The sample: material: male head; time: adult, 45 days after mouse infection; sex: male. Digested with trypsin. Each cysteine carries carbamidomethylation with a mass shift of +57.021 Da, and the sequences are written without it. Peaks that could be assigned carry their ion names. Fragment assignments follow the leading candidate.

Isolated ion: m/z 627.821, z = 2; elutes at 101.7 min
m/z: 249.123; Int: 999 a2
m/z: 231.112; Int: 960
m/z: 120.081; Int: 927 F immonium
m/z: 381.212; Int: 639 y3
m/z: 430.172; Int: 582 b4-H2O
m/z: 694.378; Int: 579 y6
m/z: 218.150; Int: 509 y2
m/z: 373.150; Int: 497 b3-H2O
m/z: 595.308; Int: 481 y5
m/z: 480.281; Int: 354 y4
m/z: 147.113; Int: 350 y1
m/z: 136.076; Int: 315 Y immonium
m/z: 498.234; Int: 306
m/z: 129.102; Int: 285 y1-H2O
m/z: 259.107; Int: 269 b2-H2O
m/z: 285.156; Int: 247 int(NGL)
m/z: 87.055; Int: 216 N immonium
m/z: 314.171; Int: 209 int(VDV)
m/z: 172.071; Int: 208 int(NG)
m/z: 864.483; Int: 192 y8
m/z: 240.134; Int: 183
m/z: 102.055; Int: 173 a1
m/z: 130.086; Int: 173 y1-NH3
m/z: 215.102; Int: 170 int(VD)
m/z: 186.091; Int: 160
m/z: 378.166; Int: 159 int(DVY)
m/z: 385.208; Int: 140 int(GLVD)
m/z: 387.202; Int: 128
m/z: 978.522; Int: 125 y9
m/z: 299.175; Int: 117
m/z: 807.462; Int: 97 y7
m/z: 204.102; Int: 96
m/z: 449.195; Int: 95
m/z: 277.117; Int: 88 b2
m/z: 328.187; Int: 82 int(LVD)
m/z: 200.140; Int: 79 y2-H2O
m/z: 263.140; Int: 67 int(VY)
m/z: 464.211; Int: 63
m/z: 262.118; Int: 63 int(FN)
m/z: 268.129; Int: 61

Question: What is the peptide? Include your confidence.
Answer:
- EFNGLVDVYAK - 0.99

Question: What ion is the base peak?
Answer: m/z 249.123 corresponds to a2, i.e. the first 2 residues (EF), charge 1+, minus CO.

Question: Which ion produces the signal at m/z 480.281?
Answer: The peak at m/z 480.281 is y4: the last 4 residues (VYAK), charge 1+.

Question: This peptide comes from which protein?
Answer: ADP/ATP translocase (A0A3Q0KI71), residues 159 to 169; it is shared, with other genes numbering 1.

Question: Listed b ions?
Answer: b2.